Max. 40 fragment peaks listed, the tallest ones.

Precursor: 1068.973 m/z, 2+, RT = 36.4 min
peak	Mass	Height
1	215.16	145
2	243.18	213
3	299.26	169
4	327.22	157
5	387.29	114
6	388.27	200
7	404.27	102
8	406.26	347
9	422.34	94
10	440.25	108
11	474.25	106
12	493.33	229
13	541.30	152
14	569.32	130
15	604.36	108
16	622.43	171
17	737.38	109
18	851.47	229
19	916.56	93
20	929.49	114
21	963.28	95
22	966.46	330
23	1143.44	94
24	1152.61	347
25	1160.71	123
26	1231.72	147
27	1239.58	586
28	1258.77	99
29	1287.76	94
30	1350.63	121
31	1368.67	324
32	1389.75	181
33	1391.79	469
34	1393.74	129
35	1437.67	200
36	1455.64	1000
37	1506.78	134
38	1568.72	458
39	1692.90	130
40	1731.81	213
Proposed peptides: {"ELYYLSESWDNDEAQFK": "99%"}
PTMs: none
Formula: C97H133N21O34
Monoisotopic mass: 2135.9324 Da
Explained intensity: 69%
Cleavages seen: 13 of 16
Stretches of unproven order: E1-L2, Q15-K17
Peak annotations:
215.16 → a_2
243.18 → b_2
388.27 → b_3-H2O
404.27 → y_3-H2O
406.26 → b_3
422.34 → y_3
493.33 → y_4
541.30 → a_4
569.32 → b_4
604.36 → y_5-H2O
622.43 → y_5
737.38 → y_6
851.47 → y_7
966.46 → y_8
1152.61 → y_9
1239.58 → y_10
1350.63 → y_11-H2O
1368.67 → y_11
1437.67 → y_12-H2O
1455.64 → y_12
1568.72 → y_13
1731.81 → y_14

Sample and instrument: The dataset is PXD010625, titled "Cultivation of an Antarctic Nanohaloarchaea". The sample: run type: fraction series; organism: Candidatus Nanohaloarchaeum antarcticus with Halorubrum lacusprofundi (enrichment co-culture); material: cells (whole cell protein extract); extract: SDS-PAGE gel slice, in-gel trypsin digest; fraction: gel slice 52-95 kDa. Enzyme used for proteolysis: trypsin. The instrument used was Orbitrap Fusion Lumos. Fragment masses are of low resolution, good to about 0.5 m/z.